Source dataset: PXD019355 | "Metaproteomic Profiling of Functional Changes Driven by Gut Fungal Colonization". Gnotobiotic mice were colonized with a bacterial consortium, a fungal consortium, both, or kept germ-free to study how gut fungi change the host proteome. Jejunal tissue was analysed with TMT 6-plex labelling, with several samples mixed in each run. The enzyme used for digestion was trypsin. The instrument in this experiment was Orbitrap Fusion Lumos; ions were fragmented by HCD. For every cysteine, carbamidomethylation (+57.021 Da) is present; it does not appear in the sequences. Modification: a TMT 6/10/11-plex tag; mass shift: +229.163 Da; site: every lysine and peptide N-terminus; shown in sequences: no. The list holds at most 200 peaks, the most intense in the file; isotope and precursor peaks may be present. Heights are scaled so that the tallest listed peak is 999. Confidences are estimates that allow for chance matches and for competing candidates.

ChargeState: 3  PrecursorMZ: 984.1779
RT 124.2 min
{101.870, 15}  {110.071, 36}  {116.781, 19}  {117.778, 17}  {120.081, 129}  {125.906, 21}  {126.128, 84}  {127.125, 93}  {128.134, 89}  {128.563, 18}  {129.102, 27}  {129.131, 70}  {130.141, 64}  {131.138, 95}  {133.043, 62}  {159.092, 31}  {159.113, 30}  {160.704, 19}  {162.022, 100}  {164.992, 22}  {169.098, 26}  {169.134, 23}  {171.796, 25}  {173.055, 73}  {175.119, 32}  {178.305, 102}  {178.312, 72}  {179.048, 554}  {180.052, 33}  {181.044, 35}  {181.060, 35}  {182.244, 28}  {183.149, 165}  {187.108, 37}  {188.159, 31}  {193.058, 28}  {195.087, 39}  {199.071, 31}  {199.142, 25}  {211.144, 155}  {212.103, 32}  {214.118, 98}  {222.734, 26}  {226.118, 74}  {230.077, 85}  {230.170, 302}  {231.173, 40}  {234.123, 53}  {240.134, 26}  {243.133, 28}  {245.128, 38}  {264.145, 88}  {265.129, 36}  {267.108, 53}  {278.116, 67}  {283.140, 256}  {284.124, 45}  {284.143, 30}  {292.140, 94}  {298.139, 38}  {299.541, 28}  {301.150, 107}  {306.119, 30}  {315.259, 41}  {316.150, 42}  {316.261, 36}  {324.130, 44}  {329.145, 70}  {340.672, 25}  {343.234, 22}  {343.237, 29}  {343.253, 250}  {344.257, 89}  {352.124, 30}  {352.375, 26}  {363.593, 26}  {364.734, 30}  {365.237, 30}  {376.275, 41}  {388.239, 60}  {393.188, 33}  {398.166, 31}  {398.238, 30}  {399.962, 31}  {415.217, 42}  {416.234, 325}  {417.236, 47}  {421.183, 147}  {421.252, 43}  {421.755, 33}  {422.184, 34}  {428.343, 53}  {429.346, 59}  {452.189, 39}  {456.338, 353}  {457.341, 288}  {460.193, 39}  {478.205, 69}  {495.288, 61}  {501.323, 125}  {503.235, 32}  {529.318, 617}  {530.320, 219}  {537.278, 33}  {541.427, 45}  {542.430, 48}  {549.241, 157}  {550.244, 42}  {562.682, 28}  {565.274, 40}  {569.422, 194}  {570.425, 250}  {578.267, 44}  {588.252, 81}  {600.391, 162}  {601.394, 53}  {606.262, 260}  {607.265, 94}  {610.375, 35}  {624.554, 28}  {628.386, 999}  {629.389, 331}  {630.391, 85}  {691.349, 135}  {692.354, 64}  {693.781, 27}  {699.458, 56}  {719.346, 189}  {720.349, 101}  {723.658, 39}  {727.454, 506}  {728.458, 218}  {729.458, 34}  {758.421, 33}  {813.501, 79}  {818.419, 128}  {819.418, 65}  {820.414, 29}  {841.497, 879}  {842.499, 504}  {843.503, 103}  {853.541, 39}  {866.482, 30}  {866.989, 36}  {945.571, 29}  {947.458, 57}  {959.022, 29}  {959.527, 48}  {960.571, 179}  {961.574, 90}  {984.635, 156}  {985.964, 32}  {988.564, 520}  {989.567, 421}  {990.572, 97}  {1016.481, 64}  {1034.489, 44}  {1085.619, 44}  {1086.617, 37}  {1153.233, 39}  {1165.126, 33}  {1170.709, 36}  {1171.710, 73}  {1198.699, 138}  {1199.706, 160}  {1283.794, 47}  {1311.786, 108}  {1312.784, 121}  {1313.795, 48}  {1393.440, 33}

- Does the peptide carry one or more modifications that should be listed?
  Modifications to report: none.

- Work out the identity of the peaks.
  y1+ (179.048); y2+ (278.116); y10+ (1034.489); b2+ (416.234); b3+ (529.318); b4+ (628.386); b5+ (727.454); b6+ (841.497); b7+ (988.564); b8+ (1085.619); b9+ (1198.699); b10+ (1311.786); b14++ (866.482); b17++ (959.022); b4-H2O+ (610.375); a2+ (388.239); a3+ (501.323); a4+ (600.391); a5+ (699.458); a6+ (813.501); a7+ (960.571); a9+ (1170.709); a10+ (1283.794); internal SV-CO (159.113); internal SV-H2O (169.098); internal GD (173.055); internal PL-CO (183.149); internal SV (187.108); internal GH (195.087); internal VV (199.142); internal PL (211.144); internal VN (214.118); internal GDG (230.077); internal EL (243.133); internal FP (245.128); internal HE (267.108); internal PGH (292.140); internal VES-H2O (298.139); internal GHE-H2O (306.119); internal VES (316.150); internal GHE (324.130); internal VGDG (329.145); internal VESV (415.217); internal PGHE (421.183); internal PGHEG (478.205); internal PGHEGA (549.241); imm. H (110.071); imm. F (120.081); imm. C(cam) (133.043); tag ion (230.170); tag reporter (126.128); tag reporter (127.125); tag reporter (128.134); tag reporter (129.131); tag reporter (130.141); tag reporter (131.138); y1+ isotope (180.052); tag ion isotope (231.173); b2+ isotope (417.236); internal PGHE isotope (422.184); b3+ isotope (530.320); internal PGHEGA isotope (550.244); a4+ isotope (601.394); b4+ isotope (629.389); b4+ 2nd isotope (630.391); b5+ isotope (728.458); b5+ 2nd isotope (729.458); b6+ isotope (842.499); b6+ 2nd isotope (843.503); b14++ isotope (866.989); b17++ isotope (959.527); a7+ isotope (961.574); b7+ isotope (989.567); b7+ 2nd isotope (990.572); b8+ isotope (1086.617); b9+ isotope (1199.706); b10+ isotope (1312.784); b10+ 2nd isotope (1313.795)

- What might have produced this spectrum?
  1. GELVVNFPLIPGHEGAGIVESVGDGVC (0.99)

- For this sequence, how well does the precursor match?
  The theoretical value, m/z 984.1776, yields a relative error of +0.3 ppm.